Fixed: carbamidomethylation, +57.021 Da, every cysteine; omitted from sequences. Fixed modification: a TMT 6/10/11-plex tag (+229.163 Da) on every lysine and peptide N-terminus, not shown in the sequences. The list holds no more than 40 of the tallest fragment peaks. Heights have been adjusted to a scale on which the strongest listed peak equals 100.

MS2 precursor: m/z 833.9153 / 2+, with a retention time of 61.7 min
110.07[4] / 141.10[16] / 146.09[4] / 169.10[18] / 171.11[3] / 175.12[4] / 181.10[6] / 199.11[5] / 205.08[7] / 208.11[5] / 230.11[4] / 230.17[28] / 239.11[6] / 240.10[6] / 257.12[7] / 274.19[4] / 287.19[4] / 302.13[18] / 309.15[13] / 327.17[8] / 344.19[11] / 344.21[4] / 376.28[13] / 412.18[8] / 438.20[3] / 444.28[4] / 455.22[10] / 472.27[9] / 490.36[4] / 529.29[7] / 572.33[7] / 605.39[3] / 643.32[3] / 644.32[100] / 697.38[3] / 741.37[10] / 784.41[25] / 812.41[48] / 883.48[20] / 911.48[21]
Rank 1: GGQGDPAVPTQQPAD
Conf.: 99%
Mods: only the fixed ones; Precursor error: -0.0 ppm; Explained intensity: 83%; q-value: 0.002; Protein match: Zinc finger protein 185 (ZNF185, O15231); Location: 496-510; Species: Homo sapiens; Observed mass: 1665.816 Da; Cleavage: one end was not made by the enzyme; Stretches of unproven order: P9-Q12, A14-D15
Ions assigned:
* 141.10 = internal PA-CO
* 169.10 = internal PA
* 171.11 = internal AV
* 181.10 = internal PT-H2O
* 199.11 = internal PT
* 205.08 = y2+
* 230.11 = internal TQ
* 230.17 = intact tag
* 257.12 = internal QQ
* 287.19 = b1+
* 302.13 = y3+
* 309.15 = internal PTQ-H2O
* 327.17 = internal PTQ
* 344.21 = b2+
* 412.18 = y4-H2O+
* 444.28 = a3+
* 455.22 = internal PTQQ
* 472.27 = b3+
* 529.29 = b4+
* 644.32 = b5+
* 741.37 = b6+
* 784.41 = a7+
* 812.41 = b7+
* 883.48 = a8+
* 911.48 = b8+

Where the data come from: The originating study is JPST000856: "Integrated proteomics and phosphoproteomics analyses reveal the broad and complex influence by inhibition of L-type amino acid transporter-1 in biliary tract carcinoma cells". The origin of the sample is Homo sapiens. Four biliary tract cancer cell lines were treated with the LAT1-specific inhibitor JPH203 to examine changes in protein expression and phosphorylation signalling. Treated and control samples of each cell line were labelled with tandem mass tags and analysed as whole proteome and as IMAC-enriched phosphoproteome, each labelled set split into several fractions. Sample details: strain: HuCCT1; material: biliary tract cancer cells; extract: whole proteome. Proteolysis was carried out with trypsin. The experiment used Q Exactive as its mass spectrometer.